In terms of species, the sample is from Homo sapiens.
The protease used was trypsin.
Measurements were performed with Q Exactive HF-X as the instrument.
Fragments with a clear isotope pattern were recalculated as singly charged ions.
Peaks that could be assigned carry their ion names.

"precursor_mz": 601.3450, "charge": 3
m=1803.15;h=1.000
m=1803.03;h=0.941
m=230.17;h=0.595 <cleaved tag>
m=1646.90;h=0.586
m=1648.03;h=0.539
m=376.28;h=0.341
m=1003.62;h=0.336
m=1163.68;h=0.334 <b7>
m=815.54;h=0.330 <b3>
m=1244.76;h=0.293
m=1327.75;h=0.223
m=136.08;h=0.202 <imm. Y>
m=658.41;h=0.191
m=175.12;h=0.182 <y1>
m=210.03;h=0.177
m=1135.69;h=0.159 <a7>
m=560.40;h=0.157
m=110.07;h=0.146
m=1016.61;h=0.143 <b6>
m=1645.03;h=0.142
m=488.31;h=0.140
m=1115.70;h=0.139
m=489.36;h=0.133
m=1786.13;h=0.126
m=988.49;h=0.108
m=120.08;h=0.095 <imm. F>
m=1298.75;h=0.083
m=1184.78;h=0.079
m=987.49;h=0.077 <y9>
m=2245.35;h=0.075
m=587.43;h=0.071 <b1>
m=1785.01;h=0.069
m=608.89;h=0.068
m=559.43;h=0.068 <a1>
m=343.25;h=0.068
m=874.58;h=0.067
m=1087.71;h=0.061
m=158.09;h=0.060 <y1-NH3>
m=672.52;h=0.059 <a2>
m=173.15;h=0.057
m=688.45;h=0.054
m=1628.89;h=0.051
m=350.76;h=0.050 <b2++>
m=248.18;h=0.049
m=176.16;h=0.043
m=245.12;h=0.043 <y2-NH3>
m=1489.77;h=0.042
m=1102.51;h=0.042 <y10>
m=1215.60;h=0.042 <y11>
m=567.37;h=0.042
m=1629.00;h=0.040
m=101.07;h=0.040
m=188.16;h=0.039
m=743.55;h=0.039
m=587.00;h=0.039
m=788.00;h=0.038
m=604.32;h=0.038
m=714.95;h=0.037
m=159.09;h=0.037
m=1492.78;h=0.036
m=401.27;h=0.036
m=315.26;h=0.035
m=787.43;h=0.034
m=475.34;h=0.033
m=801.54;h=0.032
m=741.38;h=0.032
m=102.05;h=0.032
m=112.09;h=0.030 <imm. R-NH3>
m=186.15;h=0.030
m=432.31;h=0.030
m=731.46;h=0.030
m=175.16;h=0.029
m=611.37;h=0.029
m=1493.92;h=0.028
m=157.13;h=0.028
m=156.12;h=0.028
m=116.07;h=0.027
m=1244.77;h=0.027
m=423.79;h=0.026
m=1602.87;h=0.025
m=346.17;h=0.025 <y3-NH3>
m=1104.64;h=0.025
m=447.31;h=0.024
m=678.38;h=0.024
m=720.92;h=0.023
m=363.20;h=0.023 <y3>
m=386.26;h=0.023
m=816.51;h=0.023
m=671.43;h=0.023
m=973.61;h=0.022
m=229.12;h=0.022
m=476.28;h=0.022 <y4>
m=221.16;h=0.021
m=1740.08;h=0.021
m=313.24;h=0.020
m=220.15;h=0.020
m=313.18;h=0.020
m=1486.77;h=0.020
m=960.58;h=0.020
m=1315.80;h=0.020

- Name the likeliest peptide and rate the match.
  (+229.16)-K(+229.16)LDSGGFYITSR (near certain)

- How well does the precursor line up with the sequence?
  The theoretical value, m/z 601.3453, yields a relative error of -0.4 ppm.

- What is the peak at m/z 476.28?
  The signal at m/z 476.28 corresponds to y4, namely the last 4 residues (ITSR), charge 1+.